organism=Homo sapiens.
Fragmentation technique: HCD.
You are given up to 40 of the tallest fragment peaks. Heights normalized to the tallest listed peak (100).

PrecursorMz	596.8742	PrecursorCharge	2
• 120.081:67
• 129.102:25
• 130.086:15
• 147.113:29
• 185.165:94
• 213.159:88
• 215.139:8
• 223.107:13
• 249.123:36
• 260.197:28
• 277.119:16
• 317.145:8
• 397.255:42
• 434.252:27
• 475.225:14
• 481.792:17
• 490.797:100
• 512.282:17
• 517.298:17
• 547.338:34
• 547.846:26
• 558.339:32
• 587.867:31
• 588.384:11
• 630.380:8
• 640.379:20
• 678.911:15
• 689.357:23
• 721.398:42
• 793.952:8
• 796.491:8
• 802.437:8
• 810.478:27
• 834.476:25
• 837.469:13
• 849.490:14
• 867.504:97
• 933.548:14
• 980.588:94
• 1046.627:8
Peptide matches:
1) VLLGGLKDHLK (99%)
Modified residues: none
Calculated mass: 1191.7339 Da
Precursor mass error: -0.1 ppm
Cleavages seen: 9 of 10
Protein match: Glutamine--fructose-6-phosphate aminotransferase [isomerizing] 2 (GFPT2, O94808)
Observed mass: 1191.734 Da
Order taken from the database: G5-L6
Ions assigned:
129.102: y1-H2O
130.086: y1-NH3
147.113: y1
185.165: a2
213.159: b2
260.197: y2
397.255: y3
434.252: y8++
481.792: y9-H2O++
490.797: y9++
512.282: y4
547.338: y10++
587.867: p-H2O++
640.379: y5
796.491: b8
810.478: y7
849.490: y8-H2O
867.504: y8
933.548: b9
980.588: y9
1046.627: b10